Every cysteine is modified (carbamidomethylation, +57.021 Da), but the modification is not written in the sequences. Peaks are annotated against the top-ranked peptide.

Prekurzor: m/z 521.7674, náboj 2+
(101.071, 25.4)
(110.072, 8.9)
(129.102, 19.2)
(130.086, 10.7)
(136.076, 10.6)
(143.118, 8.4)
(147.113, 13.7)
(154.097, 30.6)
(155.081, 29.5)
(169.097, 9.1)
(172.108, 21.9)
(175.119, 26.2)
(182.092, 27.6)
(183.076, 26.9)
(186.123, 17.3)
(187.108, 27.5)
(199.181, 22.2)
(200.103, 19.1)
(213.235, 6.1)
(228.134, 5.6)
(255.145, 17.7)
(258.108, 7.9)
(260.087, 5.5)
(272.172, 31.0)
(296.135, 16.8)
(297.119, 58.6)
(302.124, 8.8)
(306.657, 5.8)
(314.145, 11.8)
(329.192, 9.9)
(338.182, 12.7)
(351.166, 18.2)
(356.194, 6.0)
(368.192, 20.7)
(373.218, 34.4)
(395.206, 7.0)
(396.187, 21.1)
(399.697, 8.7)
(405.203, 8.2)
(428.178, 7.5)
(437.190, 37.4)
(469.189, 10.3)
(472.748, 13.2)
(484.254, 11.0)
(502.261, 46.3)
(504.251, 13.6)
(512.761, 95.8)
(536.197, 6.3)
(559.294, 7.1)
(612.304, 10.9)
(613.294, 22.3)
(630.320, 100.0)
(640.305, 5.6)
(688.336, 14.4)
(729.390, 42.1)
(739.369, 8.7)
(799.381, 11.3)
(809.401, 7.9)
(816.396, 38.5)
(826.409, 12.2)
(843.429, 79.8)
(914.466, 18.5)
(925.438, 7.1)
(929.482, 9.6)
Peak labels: 175.12 y1 | 272.17 y2 | 373.22 y3 | 502.26 y4 | 630.32 y5 | 729.39 y6 | 843.43 y7 | 914.47 y8 | 200.10 b2 | 314.15 b3 | 255.15 y2-NH3 | 356.19 y3-NH3 | 484.25 y4-H2O | 612.30 y5-H2O | 613.29 y5-NH3 | 306.66 y5-H2O++ | 826.41 y7-NH3 | 182.09 b2-H2O | 183.08 b2-NH3 | 296.14 b3-H2O | 297.12 b3-NH3 | 395.21 b4-H2O | 396.19 b4-NH3 | 101.07 a1 | 172.11 a2 | 512.76 prec-H2O++ | 228.13 int(VQ) | 258.11 int(QE)
Best candidate: QANVQETPR, probability 0.99
Matched intensity: 62%; Bonds covered: 8 of 8; Protein: Acid sphingomyelinase-like phosphodiesterase 3b (Smpdl3b, P58242); Taxon: Mus musculus; Neutral mass: 1041.520 Da; Order not fixed by the main ion series: none
Likely also present: IIQEQQQR (2+, m/z 521.79): 559.29 y4 | 688.34 y5 | 816.40 y6 | 929.48 y7

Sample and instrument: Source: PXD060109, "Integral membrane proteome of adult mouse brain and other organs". The sample was taken from Mus musculus. Experimental condition: genotype: wild type; material: bladder; extract: integral membrane fraction (carbonate-extracted); time: adult. Proteins were proteolysed with trypsin.